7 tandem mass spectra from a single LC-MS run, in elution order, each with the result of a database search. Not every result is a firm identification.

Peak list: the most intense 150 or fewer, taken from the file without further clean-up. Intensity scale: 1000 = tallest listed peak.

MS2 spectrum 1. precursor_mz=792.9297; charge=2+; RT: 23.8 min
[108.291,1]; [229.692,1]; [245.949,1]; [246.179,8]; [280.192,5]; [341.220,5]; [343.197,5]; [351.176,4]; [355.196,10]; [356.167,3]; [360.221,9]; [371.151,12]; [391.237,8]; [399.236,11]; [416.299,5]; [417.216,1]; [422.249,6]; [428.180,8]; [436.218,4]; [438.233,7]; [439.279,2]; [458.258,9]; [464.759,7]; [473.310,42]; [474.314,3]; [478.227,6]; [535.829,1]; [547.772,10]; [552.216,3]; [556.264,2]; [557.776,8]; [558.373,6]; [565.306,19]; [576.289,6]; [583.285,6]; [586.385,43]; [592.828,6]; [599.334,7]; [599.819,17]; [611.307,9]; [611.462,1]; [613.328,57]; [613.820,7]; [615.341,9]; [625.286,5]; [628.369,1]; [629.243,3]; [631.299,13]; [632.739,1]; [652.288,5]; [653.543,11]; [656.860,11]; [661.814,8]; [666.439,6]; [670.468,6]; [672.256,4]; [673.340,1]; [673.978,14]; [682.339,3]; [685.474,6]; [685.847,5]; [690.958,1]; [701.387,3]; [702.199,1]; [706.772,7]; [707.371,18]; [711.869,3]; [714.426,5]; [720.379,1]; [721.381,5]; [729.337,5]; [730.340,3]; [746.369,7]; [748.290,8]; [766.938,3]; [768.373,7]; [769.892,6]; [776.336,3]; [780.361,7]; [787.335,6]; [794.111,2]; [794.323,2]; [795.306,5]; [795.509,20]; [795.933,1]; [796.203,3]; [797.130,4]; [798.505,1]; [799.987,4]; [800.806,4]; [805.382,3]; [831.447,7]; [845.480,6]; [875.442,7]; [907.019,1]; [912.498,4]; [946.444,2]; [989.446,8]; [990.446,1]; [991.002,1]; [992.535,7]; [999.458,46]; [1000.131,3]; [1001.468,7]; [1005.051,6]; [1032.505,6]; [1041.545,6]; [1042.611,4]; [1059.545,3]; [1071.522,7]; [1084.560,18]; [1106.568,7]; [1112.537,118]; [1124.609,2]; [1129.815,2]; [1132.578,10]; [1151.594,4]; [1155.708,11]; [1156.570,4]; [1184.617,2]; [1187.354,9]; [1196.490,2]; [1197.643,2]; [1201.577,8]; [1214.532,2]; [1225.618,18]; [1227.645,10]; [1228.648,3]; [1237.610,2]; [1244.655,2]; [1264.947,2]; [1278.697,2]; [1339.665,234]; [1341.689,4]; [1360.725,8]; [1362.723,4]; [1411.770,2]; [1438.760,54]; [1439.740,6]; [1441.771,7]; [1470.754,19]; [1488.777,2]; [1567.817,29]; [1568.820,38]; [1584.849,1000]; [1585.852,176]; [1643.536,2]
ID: (+57.02)-HLREYQDLLNVK (0.20); H(+57.02)LREYQDLLNVK (0.05); another sequence or form (0.75)
These differ only in where the modification sits.
Labelled peaks for the first candidate: {"246.179": "y2", "360.221": "y3", "473.310": "y4", "586.385": "y5", "992.535": "y8", "999.458": "b7", "1112.537": "b8", "1225.618": "b9", "613.328": "b9 2+", "1339.665": "b10", "1438.760": "b11", "343.197": "y3-NH3", "576.289": "b4-NH3", "547.772": "b8-H2O 2+", "661.814": "b10-NH3 2+", "474.314": "y4 M+1"}

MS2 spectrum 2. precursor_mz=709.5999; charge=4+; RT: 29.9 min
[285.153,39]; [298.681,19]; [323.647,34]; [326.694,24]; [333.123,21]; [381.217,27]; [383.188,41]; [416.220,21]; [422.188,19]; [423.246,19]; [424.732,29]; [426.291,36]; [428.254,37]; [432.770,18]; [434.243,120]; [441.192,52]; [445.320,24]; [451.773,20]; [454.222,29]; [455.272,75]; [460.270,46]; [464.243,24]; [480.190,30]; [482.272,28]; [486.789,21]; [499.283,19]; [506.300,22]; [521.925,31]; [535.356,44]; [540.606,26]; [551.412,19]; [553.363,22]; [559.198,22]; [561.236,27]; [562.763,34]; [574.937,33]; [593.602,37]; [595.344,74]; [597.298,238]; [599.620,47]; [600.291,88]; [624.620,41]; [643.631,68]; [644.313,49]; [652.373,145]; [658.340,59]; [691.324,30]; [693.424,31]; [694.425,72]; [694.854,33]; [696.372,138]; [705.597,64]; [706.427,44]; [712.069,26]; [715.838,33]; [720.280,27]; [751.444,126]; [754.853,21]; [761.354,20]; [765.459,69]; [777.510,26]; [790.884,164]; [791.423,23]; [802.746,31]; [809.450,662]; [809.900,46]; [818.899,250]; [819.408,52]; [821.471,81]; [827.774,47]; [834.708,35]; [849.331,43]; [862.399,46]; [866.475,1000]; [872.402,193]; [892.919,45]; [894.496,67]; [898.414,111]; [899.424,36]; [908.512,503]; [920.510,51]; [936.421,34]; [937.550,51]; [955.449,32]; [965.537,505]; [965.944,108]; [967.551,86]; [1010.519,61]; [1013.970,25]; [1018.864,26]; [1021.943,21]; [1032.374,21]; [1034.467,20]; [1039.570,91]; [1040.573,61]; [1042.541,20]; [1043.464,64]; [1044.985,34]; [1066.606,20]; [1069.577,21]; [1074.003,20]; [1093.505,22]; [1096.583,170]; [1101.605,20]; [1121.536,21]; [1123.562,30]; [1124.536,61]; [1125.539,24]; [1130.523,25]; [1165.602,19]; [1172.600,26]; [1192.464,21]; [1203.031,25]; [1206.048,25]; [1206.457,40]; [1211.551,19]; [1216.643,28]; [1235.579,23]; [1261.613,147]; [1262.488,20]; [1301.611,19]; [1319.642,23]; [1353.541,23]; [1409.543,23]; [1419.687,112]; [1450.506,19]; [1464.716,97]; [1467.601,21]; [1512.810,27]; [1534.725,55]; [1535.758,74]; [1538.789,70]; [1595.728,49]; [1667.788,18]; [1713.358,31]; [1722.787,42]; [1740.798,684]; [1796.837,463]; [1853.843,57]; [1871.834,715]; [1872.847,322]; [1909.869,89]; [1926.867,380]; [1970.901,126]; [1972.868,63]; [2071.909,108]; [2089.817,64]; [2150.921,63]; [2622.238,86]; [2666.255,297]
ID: LVRPEVDVMC(+57.02)TAFH(+57.02)DNEETFLKK (0.55); (+57.02)-LVRPEVDVMC(+57.02)TAFHDNEETFLKK (0.10); another sequence or form (0.35)
These differ only in where the modification sits.
Labelled peaks for the first candidate: {"535.356": "y4", "765.459": "y6", "894.496": "y7", "1123.562": "y9", "1464.716": "y11", "1535.758": "y12", "818.899": "y13 2+", "1796.837": "y14", "599.620": "y14 3+", "1013.970": "y16 2+", "694.425": "b6", "809.450": "b7", "908.512": "b8", "1039.570": "b9", "600.291": "b10 2+", "809.900": "y13-H2O 2+", "1909.869": "y15-H2O", "955.449": "y15-H2O 2+", "333.123": "internal C(+57.02)TA", "480.190": "internal C(+57.02)TAF", "482.272": "internal VRPE", "819.408": "y13 2+ M+1", "1040.573": "b9 M+1"}

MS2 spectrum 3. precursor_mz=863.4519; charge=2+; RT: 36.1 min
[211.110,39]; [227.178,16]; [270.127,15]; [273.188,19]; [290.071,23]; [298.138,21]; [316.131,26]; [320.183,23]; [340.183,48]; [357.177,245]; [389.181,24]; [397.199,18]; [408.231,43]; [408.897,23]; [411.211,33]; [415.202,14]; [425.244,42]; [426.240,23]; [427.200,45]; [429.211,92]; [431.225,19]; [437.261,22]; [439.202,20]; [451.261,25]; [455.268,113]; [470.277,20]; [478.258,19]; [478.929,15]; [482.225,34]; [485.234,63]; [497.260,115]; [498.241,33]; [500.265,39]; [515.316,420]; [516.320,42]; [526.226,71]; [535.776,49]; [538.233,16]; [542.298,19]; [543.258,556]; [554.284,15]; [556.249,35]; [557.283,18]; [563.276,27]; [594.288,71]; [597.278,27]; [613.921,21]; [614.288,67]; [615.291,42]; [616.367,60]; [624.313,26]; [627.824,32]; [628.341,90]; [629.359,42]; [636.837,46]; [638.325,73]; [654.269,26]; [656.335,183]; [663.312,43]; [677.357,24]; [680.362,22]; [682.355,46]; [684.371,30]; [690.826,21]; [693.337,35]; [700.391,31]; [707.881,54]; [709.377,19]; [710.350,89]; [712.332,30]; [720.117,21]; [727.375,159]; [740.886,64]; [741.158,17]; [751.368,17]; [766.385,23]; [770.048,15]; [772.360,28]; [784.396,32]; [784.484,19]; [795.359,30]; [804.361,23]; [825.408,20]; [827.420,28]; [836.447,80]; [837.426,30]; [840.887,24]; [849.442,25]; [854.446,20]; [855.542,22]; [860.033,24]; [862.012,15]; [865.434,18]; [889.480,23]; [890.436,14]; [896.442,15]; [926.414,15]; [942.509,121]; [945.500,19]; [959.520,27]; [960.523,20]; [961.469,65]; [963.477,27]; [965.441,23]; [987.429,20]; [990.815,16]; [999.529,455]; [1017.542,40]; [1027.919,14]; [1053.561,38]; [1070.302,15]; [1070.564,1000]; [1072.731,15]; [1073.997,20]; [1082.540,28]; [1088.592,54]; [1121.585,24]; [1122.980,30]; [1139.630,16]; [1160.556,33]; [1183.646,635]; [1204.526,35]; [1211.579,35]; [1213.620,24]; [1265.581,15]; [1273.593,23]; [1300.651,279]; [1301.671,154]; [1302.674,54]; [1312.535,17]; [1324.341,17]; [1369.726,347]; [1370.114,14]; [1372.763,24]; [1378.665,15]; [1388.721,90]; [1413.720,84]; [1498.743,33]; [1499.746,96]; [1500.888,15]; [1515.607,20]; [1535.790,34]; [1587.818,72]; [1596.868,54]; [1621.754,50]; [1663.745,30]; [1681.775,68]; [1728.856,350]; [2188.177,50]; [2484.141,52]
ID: NLEWIAGGT(-18.01)WTPSALK (0.85); another sequence or form (0.15)
Calculated monoisotopic mass: 1724.8886 Da | Precursor error: +0.4 ppm | Intensity explained: 53% | Species: Homo sapiens
Labelled peaks: {"515.316": "y5", "616.367": "y6", "942.509": "y9", "999.529": "y10", "500.265": "y10 2+", "1070.564": "y11", "535.776": "y11 2+", "1183.646": "y12", "1369.726": "y13", "1498.743": "y14", "357.177": "b3", "543.258": "b4", "656.335": "b5", "727.375": "b6", "784.396": "b7", "1211.579": "b11", "740.886": "y14-H2O 2+", "211.110": "b2-NH3", "526.226": "b4-NH3", "638.325": "b5-H2O", "709.377": "b6-H2O", "710.350": "b6-NH3", "766.385": "b7-H2O", "1378.665": "b13-NH3", "628.341": "a5", "854.446": "precursor-H2O 2+", "316.131": "internal EW", "429.211": "internal LEW", "542.298": "internal LEWI", "516.320": "y5 M+1"}

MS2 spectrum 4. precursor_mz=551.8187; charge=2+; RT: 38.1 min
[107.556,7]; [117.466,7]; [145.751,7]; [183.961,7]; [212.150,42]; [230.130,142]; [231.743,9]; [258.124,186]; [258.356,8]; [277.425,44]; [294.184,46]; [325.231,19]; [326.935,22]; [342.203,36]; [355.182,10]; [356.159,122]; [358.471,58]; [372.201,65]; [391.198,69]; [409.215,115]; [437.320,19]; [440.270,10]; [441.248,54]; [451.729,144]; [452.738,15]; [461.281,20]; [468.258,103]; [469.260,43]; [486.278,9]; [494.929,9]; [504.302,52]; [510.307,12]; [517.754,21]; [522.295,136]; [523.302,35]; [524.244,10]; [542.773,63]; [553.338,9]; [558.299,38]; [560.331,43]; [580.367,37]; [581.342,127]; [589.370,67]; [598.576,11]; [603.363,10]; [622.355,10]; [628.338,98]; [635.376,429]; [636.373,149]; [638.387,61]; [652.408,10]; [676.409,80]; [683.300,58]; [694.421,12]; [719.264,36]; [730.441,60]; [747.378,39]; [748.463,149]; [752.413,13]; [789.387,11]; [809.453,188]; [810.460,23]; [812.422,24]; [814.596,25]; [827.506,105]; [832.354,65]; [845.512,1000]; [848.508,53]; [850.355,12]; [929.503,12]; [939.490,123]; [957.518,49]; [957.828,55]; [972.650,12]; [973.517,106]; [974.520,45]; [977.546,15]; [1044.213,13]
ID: no peptide assigned

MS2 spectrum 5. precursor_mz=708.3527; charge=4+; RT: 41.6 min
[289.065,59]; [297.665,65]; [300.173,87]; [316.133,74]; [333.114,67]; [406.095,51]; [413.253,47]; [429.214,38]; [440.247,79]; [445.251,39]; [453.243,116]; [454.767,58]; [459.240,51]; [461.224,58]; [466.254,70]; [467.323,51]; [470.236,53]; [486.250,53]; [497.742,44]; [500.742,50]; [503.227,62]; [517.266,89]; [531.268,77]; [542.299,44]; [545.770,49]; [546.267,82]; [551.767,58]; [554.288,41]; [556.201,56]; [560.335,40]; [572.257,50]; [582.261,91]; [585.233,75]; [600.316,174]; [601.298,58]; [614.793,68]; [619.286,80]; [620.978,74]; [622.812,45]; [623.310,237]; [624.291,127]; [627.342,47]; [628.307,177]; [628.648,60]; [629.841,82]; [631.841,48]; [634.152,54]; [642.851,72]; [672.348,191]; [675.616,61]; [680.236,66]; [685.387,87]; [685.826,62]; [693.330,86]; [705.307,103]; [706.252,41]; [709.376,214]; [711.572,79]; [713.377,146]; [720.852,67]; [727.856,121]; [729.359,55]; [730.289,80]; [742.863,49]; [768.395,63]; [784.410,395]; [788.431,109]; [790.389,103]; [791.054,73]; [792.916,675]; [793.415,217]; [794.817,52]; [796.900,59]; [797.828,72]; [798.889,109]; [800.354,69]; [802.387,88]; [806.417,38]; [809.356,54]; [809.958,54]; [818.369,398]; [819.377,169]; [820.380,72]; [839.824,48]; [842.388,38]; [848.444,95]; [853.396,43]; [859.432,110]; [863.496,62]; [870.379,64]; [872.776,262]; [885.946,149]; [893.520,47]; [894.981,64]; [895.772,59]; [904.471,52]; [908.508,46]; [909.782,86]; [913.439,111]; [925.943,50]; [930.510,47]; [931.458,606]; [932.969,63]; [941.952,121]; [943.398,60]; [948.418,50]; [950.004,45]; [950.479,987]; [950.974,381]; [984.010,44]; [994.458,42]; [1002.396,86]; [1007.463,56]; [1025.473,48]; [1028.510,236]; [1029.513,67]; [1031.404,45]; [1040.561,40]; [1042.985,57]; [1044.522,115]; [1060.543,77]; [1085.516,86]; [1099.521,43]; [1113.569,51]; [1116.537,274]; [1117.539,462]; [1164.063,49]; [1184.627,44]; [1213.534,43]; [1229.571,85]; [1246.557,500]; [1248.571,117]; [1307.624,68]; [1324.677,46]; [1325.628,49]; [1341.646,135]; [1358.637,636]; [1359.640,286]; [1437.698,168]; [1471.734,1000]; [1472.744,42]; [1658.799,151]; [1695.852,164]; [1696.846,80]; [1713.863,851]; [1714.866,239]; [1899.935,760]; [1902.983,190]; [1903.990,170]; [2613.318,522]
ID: SMGGKEDLIWELLNQAQE(+57.02)HFGKDK (0.25); SMGGKEDLIWELLNQAQEH(+57.02)FGKDK (0.10); another sequence or form (0.65)
These differ only in where the modification sits.
Labelled peaks for the first candidate: {"297.665": "y5 2+", "1116.537": "y9", "622.812": "y10 2+", "1358.637": "y11", "1471.734": "y12", "792.916": "y13 2+", "1713.863": "y14", "1899.935": "y15", "950.479": "y15 2+", "461.224": "b5", "818.369": "b8", "931.458": "b9", "1117.539": "b10", "1246.557": "b11", "713.377": "y6-H2O", "727.856": "y12-NH3 2+", "784.410": "y13-NH3 2+", "1695.852": "y14-H2O", "848.444": "y14-H2O 2+", "941.952": "y15-NH3 2+", "572.257": "b6-H2O", "800.354": "b8-H2O", "913.439": "b9-H2O", "1099.521": "b10-H2O", "1229.571": "b11-NH3", "614.793": "b11-H2O 2+", "1341.646": "b12-H2O", "300.173": "internal IW", "413.253": "internal LIW", "429.214": "internal IWE", "542.299": "internal LIWE", "793.415": "y13 2+ M+1", "819.377": "b8 M+1", "820.380": "b8 M+2", "950.974": "y15 2+ M+1", "1359.640": "y11 M+1", "1472.744": "y12 M+1", "1696.846": "y14-H2O M+1", "1714.866": "y14 M+1"}

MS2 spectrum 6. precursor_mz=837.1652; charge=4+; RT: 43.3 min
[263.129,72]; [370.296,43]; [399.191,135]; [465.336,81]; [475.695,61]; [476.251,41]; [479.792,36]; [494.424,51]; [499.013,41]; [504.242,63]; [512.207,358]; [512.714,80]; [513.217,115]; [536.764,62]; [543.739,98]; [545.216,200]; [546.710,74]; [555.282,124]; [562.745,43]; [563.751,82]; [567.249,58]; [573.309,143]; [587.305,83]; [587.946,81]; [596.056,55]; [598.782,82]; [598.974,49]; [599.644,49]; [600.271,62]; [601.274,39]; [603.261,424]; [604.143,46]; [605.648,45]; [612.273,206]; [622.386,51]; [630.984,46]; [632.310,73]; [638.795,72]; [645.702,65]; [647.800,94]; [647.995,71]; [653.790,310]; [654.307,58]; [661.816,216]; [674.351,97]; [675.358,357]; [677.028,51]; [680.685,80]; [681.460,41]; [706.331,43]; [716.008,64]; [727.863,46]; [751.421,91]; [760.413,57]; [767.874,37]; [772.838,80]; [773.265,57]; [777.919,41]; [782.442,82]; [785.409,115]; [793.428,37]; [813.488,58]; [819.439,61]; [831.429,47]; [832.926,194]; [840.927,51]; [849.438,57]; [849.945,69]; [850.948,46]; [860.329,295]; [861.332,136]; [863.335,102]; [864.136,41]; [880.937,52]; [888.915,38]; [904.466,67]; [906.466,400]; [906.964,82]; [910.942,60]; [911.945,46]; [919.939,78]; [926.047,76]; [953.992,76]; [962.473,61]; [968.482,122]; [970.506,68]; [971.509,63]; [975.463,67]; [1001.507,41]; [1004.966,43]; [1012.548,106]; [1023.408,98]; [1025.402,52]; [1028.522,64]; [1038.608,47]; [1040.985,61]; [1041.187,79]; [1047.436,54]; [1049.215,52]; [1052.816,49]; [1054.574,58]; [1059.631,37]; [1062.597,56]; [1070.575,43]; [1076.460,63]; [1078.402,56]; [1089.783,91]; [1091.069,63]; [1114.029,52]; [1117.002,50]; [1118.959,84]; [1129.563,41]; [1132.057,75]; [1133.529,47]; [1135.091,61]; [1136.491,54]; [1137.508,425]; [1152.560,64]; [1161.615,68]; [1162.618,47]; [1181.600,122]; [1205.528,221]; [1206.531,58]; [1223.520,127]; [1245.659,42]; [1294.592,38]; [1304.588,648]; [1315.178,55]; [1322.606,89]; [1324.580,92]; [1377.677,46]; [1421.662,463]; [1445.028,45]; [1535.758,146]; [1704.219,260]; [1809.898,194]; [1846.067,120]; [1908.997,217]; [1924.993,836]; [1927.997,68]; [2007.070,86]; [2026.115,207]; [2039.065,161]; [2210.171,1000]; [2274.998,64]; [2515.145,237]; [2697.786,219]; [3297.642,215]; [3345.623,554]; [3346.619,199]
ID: RMPC(+57.02)AEDYLSVVLNQLC(+57.02)VLH(+15.99)EKTPVSDR (0.35); another sequence or form (0.65)
Labelled peaks: {"476.251": "y4", "573.309": "y5", "674.351": "y6", "785.409": "y13 2+", "849.438": "y14 2+", "906.466": "y15 2+", "1924.993": "y16", "1012.548": "y17 2+", "675.358": "y17 3+", "2210.171": "y19", "860.329": "b7", "1023.408": "b8", "512.207": "b8 2+", "1136.491": "b9", "1223.520": "b10", "612.273": "b10 2+", "1322.606": "b11", "1421.662": "b12", "767.874": "b13 2+", "888.915": "b15 2+", "555.282": "y5-H2O", "840.927": "y14-NH3 2+", "953.992": "y16-H2O 2+", "2007.070": "y17-NH3", "1205.528": "b10-H2O", "603.261": "b10-H2O 2+", "1304.588": "b11-H2O", "1294.592": "a11", "832.926": "precursor-NH3 4+", "399.191": "internal PVSD", "849.945": "y14 2+ M+1", "861.332": "b7 M+1", "906.964": "y15 2+ M+1", "1206.531": "b10-H2O M+1"}

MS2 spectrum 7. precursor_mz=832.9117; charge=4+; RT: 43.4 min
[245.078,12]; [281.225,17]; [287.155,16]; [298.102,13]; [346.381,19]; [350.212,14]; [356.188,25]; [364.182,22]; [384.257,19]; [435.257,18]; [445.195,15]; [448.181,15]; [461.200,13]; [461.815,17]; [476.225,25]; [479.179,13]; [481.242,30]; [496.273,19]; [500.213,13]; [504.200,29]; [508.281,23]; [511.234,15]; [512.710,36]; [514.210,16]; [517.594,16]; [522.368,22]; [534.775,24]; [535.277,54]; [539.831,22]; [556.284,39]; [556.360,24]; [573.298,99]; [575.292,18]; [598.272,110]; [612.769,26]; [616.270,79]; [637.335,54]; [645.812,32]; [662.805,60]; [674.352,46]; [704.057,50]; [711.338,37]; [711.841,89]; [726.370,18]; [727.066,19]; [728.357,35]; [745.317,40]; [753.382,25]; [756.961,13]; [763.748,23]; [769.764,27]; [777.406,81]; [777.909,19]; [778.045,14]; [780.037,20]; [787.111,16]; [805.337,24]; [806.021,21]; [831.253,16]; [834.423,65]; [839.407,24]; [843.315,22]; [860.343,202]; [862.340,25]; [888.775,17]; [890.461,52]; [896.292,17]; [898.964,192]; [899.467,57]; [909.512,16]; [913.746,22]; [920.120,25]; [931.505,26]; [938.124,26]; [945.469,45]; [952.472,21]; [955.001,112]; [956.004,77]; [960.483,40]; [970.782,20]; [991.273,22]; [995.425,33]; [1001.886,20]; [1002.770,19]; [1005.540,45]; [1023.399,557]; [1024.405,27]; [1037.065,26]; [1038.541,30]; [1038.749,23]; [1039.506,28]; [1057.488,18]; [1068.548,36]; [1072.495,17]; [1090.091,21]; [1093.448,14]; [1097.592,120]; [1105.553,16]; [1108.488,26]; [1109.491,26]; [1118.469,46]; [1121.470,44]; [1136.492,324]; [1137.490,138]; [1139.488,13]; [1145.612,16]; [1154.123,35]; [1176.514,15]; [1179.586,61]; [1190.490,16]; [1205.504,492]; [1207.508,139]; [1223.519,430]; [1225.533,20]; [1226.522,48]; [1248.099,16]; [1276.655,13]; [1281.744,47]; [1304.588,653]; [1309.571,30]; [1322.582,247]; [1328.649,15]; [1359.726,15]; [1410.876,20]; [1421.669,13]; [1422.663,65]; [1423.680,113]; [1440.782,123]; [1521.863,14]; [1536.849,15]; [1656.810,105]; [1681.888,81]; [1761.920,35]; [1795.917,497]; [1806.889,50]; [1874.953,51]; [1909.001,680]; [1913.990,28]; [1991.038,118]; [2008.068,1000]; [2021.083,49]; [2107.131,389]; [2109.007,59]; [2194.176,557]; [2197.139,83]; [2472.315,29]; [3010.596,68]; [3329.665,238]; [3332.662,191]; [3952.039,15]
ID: unassigned

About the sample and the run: The sample analysed here came from Homo sapiens. Proteins were digested with trypsin. Which instrument? maXis.